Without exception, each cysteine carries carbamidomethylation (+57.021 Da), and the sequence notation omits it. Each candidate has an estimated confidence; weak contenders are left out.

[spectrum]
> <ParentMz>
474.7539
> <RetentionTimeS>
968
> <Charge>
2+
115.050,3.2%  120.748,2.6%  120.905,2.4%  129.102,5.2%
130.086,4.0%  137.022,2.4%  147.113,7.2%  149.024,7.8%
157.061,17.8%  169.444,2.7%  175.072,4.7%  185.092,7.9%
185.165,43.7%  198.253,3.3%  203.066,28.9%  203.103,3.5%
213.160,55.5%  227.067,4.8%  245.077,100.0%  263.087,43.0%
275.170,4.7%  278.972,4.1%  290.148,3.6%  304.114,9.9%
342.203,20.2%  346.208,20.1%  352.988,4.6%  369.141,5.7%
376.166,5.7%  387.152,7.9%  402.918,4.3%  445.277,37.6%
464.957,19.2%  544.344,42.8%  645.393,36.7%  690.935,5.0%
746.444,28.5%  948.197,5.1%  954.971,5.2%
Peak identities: y1-H2O = 129.102, y1-NH3 = 130.086, y1 = 147.113, a2 = 175.072, b2 = 203.066, y2 = 275.170, b3 = 304.114, y3 = 346.208, b4-H2O = 387.152, y4 = 445.277, y5 = 544.344, y6 = 645.393, y7 = 746.444
Rank 1: SDTTVVAQK (confident)
Molecular formula: C39H69N11O16
Calculated monoisotopic mass: 947.4924 Da
Error: +0.9 ppm
Matched intensity: 38%
Cleavages seen: 7 of 8
Protein: Disintegrin and metalloproteinase domain-containing protein 2 (ADAM2, Q99965)
Protein positions: 196-204
Residues the ladder does not order: S1-D2

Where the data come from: The sample originates from Homo sapiens. The peptide ions were fragmented by HCD.